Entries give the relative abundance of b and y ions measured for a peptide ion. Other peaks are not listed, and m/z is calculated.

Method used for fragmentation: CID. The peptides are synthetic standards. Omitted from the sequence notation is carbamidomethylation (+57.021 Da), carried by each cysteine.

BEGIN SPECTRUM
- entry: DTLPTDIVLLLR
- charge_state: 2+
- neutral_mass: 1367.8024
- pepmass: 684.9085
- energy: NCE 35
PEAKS
217.082|2 b2
288.203|6 y2
330.166|7 b3
401.287|9 y3
421.279|1 y7++
427.219|4 b4
514.371|10 y4
520.329|98 y9++
528.266|6 b5
576.871|37 y10++
613.440|16 y5
627.395|3 y11++
643.293|11 b6
726.524|9 y6
756.377|9 b7
841.551|12 y7
855.446|4 b8
942.598|3 y8
968.530|4 b9
1039.651|100 y9
1081.614|7 b10
1152.735|1 y10
1194.698|5 b11
END SPECTRUM

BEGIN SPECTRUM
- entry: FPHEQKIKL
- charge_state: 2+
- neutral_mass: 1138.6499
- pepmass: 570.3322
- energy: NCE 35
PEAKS
245.128|1 b2
251.192|1 y4++
256.119|1 b4++
260.197|3 y2
315.221|1 y5++
373.281|1 y3
382.187|1 b3
384.195|1 b6++
440.737|1 b7++
448.272|100 y7++
496.798|5 y8++
501.376|1 y4
504.785|9 b8++
511.230|1 b4
629.434|2 y5
639.289|1 b5
758.477|2 y6
767.383|1 b6
880.468|2 b7
895.536|3 y7
992.589|1 y8
1008.562|1 b8
END SPECTRUM

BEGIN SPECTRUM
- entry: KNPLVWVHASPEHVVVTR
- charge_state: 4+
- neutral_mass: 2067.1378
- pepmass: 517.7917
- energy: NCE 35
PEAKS
175.119|2 y1
188.121|1 y3++
227.145|2 b4++
237.482|2 y6+++
243.145|5 b2
276.167|2 y2
280.496|1 y7+++
287.190|1 y5++
325.524|5 b8+++
340.198|1 b3
341.858|1 y9+++
349.203|1 b9+++
355.719|18 y6++
365.537|1 y10+++
369.719|2 b6++
375.235|18 y3
378.214|1 b10+++
410.565|1 b11+++
411.223|41 y11+++
419.253|2 b7++
420.240|2 y7++
444.246|5 y12+++
453.282|3 b4
453.579|3 b12+++
468.767|14 y8++
474.303|73 y4
487.782|18 b8++
499.265|100 b13+++
506.272|14 y13+++
512.283|2 y9++
523.301|4 b9++
532.288|11 b14+++
539.295|16 y14+++
547.801|23 y10++
552.350|7 b5
565.311|15 b15+++
566.817|5 b10++
573.372|36 y5
576.990|12 y15+++
598.333|4 b16+++
615.343|2 b11++
616.331|50 y11++
632.016|2 b17+++
665.865|9 y12++
679.864|45 b12++
710.431|4 y6
738.430|9 b6
748.394|36 b13++
758.905|39 y13++
797.928|1 b14++
808.439|31 y14++
837.498|8 b7
839.473|2 y7
847.462|1 b15++
864.981|11 y15++
913.507|1 y16++
936.526|6 y8
947.520|1 b17++
974.557|1 b8
1023.558|4 y9
1045.594|1 b9
1094.595|2 y10
1132.626|1 b10
1231.654|1 y11
1358.722|1 b12
END SPECTRUM

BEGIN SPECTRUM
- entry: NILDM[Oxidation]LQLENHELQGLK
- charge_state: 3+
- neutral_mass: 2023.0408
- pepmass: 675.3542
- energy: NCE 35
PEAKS
223.142|1 y4++
228.134|15 b2
260.197|1 y2
317.218|1 y3
341.218|9 b3
344.205|1 y6++
412.735|1 y7++
445.277|1 y4
456.245|1 b4
469.756|1 y8++
534.278|3 y9++
558.361|1 y5
590.820|9 y10++
603.281|3 b5
654.849|11 y11++
669.330|1 b11++
687.404|1 y6
711.391|9 y12++
716.365|2 b6
784.909|15 y13++
790.393|1 b13++
824.462|1 y7
842.422|100 y14++
854.422|1 b14++
938.505|1 y8
939.475|4 b16++
955.506|1 y16++
957.507|1 b8
1067.548|1 y9
1086.550|1 b9
1180.632|1 y10
1200.593|1 b10
1308.691|1 y11
1337.652|1 b11
1421.775|1 y12
END SPECTRUM

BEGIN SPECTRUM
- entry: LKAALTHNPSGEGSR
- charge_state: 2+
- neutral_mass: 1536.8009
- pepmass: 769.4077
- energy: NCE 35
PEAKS
242.186|1 b2
262.151|2 y2
313.223|3 b3
319.172|10 y3
345.164|1 y7++
368.229|1 b7++
384.261|10 b4
402.186|1 y8++
425.251|1 b8++
448.215|3 y4
470.715|3 y9++
497.345|12 b5
505.237|7 y5
517.293|2 b10++
521.239|3 y10++
577.781|4 y11++
592.269|6 y6
598.392|13 b6
610.325|2 b12++
613.300|12 y12++
648.818|48 y13++
682.352|2 b14++
689.321|100 y7
735.451|32 b7
803.364|59 y8
849.494|49 b8
940.423|63 y9
946.547|4 b9
1033.579|4 b10
1041.471|76 y10
1090.600|3 b11
1154.555|23 y11
1219.643|10 b12
1225.592|11 y12
1276.664|1 b13
1296.629|13 y13
1363.696|13 b14
END SPECTRUM

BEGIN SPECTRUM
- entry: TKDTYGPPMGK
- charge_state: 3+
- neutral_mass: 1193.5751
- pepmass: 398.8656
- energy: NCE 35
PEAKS
115.579|1 b2++
147.113|3 y1
168.091|1 y3++
173.092|1 b3++
204.134|4 y2
216.617|2 y4++
230.150|3 b2
265.144|82 y5++
293.655|89 y6++
305.148|35 b5++
333.658|39 b6++
335.175|6 y3
345.177|2 b3
375.186|14 y7++
382.185|32 b7++
430.711|3 b8++
432.228|83 y4
446.225|9 b4
483.223|7 y9++
496.231|6 b9++
524.742|4 b10++
529.280|66 y5
547.271|8 y10++
586.302|100 y6
609.288|38 b5
666.309|41 b6
749.365|1 y7
763.362|1 b7
860.415|1 b8
END SPECTRUM

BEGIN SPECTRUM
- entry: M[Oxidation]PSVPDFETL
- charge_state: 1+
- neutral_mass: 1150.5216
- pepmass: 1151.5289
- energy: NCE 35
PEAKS
332.127|1 b3
362.192|1 y3
431.196|3 b4
509.261|1 y4
528.249|1 b5
624.288|1 y5
643.276|3 b6
721.340|100 y6
790.344|5 b7
820.409|11 y7
907.441|6 y8
919.387|9 b8
1004.494|2 y9
1020.434|7 b9
END SPECTRUM

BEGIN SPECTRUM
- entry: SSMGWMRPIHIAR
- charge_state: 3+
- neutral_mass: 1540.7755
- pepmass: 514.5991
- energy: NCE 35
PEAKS
175.071|5 b2
175.119|5 y1
180.124|1 y3++
246.156|1 y2
248.653|2 y4++
306.112|1 b3
353.722|1 y6++
359.240|4 y3
363.133|2 b4
418.681|2 b7++
431.772|8 y7++
467.207|1 b8++
496.299|12 y4
497.292|26 y8++
523.749|1 b9++
549.213|2 b5
590.332|15 y9++
592.279|4 b10++
609.383|1 y5
618.843|100 y10++
680.253|2 b6
684.339|72 b12++
684.363|72 y11++
706.436|6 y6
727.879|8 y12++
836.354|1 b7
862.537|1 y7
993.577|1 y8
1046.491|1 b9
1183.550|1 b10
END SPECTRUM

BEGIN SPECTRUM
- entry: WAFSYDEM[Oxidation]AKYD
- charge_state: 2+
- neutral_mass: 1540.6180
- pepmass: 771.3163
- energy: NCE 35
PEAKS
258.124|17 b2
297.108|38 y2
405.192|24 b3
425.203|27 y3
444.176|1 y7++
492.224|10 b4
496.240|15 y4
525.708|6 y8++
569.224|2 y9++
623.266|26 b10++
642.758|55 y10++
643.276|55 y5
655.287|16 b5
678.277|5 y11++
704.798|71 b11++
887.345|46 y7
899.357|11 b7
1046.392|10 b8
1050.408|40 y8
1117.430|37 b9
1137.440|75 y9
1245.525|100 b10
1284.509|85 y10
1355.546|11 y11
1408.588|1 b11
END SPECTRUM